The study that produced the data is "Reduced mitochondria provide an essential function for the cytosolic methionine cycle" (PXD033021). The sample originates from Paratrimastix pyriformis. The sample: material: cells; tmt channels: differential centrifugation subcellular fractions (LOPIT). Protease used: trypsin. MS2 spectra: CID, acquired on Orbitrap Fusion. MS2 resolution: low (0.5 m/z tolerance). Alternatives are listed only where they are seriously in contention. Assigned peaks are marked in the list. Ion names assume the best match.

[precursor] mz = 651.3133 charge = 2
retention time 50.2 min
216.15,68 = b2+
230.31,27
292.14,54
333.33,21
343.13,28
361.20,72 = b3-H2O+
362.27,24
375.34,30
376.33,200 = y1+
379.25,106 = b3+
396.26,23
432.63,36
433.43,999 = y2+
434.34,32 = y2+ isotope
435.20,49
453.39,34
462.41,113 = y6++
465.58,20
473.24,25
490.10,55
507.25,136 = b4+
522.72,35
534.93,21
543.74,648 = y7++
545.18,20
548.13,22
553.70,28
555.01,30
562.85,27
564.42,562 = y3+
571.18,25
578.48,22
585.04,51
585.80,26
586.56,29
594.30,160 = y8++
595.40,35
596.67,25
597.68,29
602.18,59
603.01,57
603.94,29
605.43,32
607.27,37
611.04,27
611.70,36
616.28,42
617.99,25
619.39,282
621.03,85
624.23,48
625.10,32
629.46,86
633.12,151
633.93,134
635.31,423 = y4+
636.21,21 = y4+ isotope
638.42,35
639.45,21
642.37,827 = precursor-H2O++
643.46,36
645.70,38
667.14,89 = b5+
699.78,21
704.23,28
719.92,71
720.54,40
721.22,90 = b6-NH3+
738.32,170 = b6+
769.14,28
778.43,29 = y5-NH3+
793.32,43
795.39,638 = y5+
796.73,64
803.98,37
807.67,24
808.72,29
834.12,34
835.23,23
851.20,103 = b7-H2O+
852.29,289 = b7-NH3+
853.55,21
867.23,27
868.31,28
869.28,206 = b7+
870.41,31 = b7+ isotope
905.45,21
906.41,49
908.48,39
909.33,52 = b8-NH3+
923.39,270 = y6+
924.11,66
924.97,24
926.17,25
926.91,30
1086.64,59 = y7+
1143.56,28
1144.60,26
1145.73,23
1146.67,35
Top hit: NTYQC[+57.0215]AMGK[+229.1629] (0.99)
Formula: C51[13C]4H89N14[15N]O17S2 | Calculated monoisotopic mass: 1300.6107 Da | Bonds covered: 8 of 8 | From protein: DNA-directed RNA polymerase subunit beta (PAPYR_2188, A0ABQ8USS4) | Taxon: Paratrimastix pyriformis | Neutral mass: 1300.612 Da | Residues whose order the peaks leave open: none